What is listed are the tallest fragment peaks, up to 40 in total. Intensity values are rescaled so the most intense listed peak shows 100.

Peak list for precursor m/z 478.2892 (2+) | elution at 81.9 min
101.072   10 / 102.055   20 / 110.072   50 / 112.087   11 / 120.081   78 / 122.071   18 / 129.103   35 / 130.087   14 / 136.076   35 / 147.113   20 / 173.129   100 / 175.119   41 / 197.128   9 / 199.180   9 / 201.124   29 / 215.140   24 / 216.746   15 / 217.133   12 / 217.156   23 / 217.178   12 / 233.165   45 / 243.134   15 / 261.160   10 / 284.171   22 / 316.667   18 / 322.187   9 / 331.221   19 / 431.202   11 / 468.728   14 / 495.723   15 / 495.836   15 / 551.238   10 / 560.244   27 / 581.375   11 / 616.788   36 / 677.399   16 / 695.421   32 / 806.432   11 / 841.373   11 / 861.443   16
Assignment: LFNAIIHK
Est. probability: 99%
Modified residues: none | Chemical formula: C46H74N12O10 | Monoisotopic mass: 954.5651 Da | Explained intensity: 34% | Bond coverage: 4 of 7 | Species: Homo sapiens | Residues the ladder does not order: L1-F2, A4-I6
Assignments:
101.072   10 = n/a / 102.055   20 = n/a / 110.072   50 = imm. H / 112.087   11 = n/a / 120.081   78 = imm. F / 122.071   18 = n/a / 129.103   35 = y1-H2O / 130.087   14 = y1-NH3 / 136.076   35 = n/a / 147.113   20 = y1 / 173.129   100 = n/a / 175.119   41 = n/a / 197.128   9 = n/a / 199.180   9 = n/a / 201.124   29 = n/a / 215.140   24 = n/a / 216.746   15 = n/a / 217.133   12 = n/a / 217.156   23 = n/a / 217.178   12 = n/a / 233.165   45 = a2 / 243.134   15 = n/a / 261.160   10 = b2 / 284.171   22 = y2 / 316.667   18 = n/a / 322.187   9 = n/a / 331.221   19 = n/a / 431.202   11 = n/a / 468.728   14 = n/a / 495.723   15 = n/a / 495.836   15 = n/a / 551.238   10 = n/a / 560.244   27 = n/a / 581.375   11 = y5 / 616.788   36 = n/a / 677.399   16 = n/a / 695.421   32 = y6 / 806.432   11 = n/a / 841.373   11 = n/a / 861.443   16 = n/a

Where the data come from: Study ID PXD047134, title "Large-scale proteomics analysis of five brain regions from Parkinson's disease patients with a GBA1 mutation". In terms of species, the sample is from Homo sapiens. Cleavage enzyme: trypsin. The instrument was Q Exactive HF, and the fragmentation method was HCD.